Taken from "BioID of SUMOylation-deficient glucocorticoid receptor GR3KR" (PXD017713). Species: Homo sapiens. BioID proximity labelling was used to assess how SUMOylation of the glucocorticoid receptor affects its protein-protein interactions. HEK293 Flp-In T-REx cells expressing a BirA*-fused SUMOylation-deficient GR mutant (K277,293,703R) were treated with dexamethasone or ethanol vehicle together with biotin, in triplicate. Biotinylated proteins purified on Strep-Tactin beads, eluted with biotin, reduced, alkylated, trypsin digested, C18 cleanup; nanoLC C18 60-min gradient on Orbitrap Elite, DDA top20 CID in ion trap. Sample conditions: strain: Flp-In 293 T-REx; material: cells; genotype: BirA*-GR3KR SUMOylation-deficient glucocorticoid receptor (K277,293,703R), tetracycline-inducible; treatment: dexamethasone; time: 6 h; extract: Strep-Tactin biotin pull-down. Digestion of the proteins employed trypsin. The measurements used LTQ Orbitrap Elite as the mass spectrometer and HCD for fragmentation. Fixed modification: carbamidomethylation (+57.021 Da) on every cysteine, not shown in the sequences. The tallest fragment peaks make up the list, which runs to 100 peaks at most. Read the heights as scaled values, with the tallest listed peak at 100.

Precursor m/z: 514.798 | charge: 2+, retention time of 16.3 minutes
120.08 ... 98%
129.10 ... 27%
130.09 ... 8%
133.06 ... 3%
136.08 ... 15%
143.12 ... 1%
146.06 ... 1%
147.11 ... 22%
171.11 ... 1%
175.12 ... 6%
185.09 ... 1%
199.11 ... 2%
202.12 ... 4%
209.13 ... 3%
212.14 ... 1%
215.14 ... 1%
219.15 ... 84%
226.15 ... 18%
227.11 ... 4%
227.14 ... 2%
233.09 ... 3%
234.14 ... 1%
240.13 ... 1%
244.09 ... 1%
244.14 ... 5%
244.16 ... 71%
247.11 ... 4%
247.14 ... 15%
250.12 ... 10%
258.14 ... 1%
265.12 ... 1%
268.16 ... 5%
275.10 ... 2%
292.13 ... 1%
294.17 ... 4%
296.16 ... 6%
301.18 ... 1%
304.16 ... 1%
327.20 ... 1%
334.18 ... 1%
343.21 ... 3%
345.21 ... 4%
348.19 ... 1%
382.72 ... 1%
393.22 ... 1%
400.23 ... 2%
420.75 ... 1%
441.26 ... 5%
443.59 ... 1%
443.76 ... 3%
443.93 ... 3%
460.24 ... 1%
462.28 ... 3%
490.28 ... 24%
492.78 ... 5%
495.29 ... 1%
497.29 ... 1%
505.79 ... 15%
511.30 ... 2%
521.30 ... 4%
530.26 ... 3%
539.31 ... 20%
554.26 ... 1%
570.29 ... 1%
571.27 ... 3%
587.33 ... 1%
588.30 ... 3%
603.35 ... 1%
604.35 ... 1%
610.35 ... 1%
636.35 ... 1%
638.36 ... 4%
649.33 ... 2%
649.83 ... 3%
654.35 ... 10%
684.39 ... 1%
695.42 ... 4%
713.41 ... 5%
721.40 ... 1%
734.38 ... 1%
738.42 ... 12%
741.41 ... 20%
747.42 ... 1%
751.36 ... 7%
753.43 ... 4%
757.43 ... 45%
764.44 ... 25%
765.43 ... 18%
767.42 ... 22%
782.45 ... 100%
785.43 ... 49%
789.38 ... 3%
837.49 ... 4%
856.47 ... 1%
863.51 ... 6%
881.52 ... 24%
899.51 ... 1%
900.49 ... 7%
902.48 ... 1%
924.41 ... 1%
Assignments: 147.11 -> y(1) +K; 244.16 -> y(2) +P; 345.21 -> y(3) +T; 539.31 -> y(5) +PP; 695.42 -> y(6) +R; 782.45 -> y(7) +S; 881.52 -> y(8) +V; 441.26 -> y(8)++; 247.14 -> b(2) +FV; 334.18 -> b(3) +S; 490.28 -> b(4) +R; 587.33 -> b(5) +P; 294.17 -> b(5)++; 684.39 -> b(6) +P; 785.43 -> b(7) +T; 393.22 -> b(7)++; 129.10 -> y(1)-H2O; 130.09 -> y(1)-NH3; 226.15 -> y(2)-H2O; 227.14 -> y(2)-NH3; 327.20 -> y(3)-H2O; 764.44 -> y(7)-H2O; 382.72 -> y(7)-H2O++; 863.51 -> y(8)-H2O; 767.42 -> b(7)-H2O; 219.15 -> a(2); 462.28 -> a(4); 757.43 -> a(7); 505.79 -> p-H2O++; 171.11 -> internal PT-CO; 199.11 -> internal PT; 244.14 -> internal SR; 296.16 -> internal PPT; 343.21 -> internal VSR; 120.08 -> imm(F)
Best hit: FVSRPPTPK
Probability: 99%
Modifications: none
Monoisotopic mass: 1027.5815 Da
Intensity explained: 76%
Bond coverage: 8 of 8
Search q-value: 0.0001
Protein: Probable JmjC domain-containing histone demethylation protein 2C (JMJD1C, Q15652)
Species: Homo sapiens